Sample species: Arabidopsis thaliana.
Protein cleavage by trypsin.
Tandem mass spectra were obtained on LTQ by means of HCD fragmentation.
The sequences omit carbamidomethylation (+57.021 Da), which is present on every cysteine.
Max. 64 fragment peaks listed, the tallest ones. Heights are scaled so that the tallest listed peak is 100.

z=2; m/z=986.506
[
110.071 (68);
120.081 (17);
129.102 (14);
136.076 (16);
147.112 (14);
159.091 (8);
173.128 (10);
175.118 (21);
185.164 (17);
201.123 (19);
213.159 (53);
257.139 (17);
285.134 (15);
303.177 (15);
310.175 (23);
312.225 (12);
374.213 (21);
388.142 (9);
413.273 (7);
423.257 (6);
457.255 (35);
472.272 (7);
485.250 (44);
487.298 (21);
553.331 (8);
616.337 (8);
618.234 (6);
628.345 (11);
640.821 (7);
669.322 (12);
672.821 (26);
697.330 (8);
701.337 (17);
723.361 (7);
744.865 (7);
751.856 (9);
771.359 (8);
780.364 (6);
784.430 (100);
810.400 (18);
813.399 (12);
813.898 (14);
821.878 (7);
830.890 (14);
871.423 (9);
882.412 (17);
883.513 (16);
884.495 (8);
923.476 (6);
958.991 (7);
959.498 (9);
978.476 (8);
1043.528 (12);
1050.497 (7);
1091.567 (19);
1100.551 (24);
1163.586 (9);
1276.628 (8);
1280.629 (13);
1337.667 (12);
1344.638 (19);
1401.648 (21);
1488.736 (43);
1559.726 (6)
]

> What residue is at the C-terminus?
Arginine (R).

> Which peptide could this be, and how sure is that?
VLVTGTGPM(+15.99)GCVPAELAQR
Estimated confidence: 0.99
Lower-ranked matches: -

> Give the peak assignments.
173.13 (internal VT-28); 175.12 (y1); 185.16 (a2); 201.12 (internal VT); 213.16 (b2); 303.18 (y2); 312.23 (b3); 374.21 (y3); 413.27 (b4); 487.30 (y4); 553.33 (b6-18); 616.34 (y5); 640.82 (y12-64^2); 672.82 (y12^2); 701.34 (y13^2); 751.86 (y14^2); 771.36 (y15-18^2); 780.36 (y15^2); 784.43 (y7); 821.88 (y16-18^2); 830.89 (y16^2); 871.42 (y17-18^2); 1043.53 (y9); 1100.55 (y10); 1337.67 (y13-64); 1344.64 (y12); 1401.65 (y13); 1559.73 (y15)

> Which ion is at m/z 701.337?
The peak at m/z 701.337 comes from y13^2, that is, the last 13 residues (GPMGCVPAELAQR), charge 2+.